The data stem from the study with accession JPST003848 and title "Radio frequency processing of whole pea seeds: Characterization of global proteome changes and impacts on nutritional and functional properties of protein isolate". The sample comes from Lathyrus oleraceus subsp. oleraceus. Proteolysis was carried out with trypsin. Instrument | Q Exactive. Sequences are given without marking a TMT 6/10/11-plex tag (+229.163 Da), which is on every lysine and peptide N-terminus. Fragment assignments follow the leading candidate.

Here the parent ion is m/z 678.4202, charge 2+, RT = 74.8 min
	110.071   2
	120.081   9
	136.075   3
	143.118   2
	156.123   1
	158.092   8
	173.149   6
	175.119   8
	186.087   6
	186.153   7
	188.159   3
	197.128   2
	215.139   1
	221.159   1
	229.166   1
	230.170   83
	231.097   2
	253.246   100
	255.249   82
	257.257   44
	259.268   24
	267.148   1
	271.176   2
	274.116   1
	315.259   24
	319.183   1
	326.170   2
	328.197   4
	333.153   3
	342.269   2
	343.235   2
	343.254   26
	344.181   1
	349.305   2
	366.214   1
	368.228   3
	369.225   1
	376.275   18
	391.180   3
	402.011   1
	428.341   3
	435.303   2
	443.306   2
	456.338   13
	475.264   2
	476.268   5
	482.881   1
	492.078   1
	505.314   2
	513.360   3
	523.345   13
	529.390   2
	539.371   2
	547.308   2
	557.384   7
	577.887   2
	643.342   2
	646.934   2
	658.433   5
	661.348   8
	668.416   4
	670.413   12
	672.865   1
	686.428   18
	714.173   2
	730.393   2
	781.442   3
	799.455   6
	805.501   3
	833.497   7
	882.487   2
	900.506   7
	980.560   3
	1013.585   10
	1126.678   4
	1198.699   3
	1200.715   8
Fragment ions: y1+ +K = 376.275 | y2+ +F = 523.345 | y3+ +F = 670.413 | y4+ +E = 799.455 | y5+ +T = 900.506 | y6+ +L = 1013.585 | b1+ +I = 343.254 | b2+ +L = 456.338 | b3+ +T = 557.384 | b4+ +E = 686.428 | b5+ +F = 833.497 | b6+ +F = 980.560 | y4-H2O+ = 781.442 | y5-H2O+ = 882.487 | b3-H2O+ = 539.371 | b4-H2O+ = 668.416 | a1+ = 315.259 | a2+ = 428.341 | a3+ = 529.390 | a4+ = 658.433 | a5+ = 805.501 | int(LTE-H2O) = 326.170 | int(LTE) = 344.181 | imm F = 120.081 | tag ion = 230.170
Best candidate: ILTEFFK
P(correct): 99%
Chemical formula: C61[13C]8H108N10[15N]2O15
Theoretical neutral mass: 1354.8266 Da
Bonds covered: 6 of 6
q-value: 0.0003
Neutral mass: 1354.826 Da